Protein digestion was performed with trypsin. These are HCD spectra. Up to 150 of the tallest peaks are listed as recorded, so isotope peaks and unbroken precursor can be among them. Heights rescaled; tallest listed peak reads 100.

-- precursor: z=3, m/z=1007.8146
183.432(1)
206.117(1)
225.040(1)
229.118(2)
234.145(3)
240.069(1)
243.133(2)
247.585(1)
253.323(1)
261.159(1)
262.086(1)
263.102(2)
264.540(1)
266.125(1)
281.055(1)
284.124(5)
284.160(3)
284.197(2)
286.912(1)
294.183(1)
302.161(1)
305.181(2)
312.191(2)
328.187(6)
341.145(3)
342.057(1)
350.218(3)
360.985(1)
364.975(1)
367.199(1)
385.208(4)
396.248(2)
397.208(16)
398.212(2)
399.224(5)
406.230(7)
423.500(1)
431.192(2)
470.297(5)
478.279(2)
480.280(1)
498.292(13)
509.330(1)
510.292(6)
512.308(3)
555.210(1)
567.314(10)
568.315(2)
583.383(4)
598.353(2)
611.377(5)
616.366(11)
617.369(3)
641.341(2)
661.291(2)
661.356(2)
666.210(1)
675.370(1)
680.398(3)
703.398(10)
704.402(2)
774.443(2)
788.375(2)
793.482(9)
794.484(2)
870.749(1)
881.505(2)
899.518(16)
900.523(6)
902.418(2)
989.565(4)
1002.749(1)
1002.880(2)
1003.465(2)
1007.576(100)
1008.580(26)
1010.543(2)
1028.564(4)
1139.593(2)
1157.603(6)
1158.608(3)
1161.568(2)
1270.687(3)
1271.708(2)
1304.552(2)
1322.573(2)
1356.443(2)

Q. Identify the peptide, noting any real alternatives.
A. LVHQYM(+15.99)NTM(+15.99)NGPADFLEEPVSPITGTK, probability 0.99

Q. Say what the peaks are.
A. 899.518 is y9, 616.366 is y6, 703.398 is y7, 406.230 is y4, 900.523 is y9+i, 1157.603 is y11, 399.224 is SPIT internal, 284.124 is PAD internal, 1028.564 is y10, 1270.687 is y12, 284.160 is PVS internal, 1158.608 is y11+i, 341.145 is GPAD internal, 617.369 is y6+i, 350.218 is b3, 305.181 is y3, 478.279 is b4, 902.418 is b7, 641.341 is b5, 1003.465 is b8, 788.375 is b6, 881.505 is y9-H2O, 431.192 is PADF internal, 1139.593 is y11-H2O, 704.402 is y7+i, 661.291 is b11^2, 1010.543 is y10-H2O, 598.353 is y6-H2O, 312.191 is PIT internal, 294.183 is PIT-H2O internal

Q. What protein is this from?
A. DsrK protein (dsrK, Q8KAC0), residues 343 to 369.

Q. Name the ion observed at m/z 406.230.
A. The ion at m/z 406.230 is y4, corresponding to the last 4 residues (TGTK), charge 1+.

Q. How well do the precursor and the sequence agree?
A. Error in ppm: -1.3 (calculated m/z 1007.8159).

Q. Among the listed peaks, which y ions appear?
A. y3, y4, y6, y7, y9, y10, y11 and y12.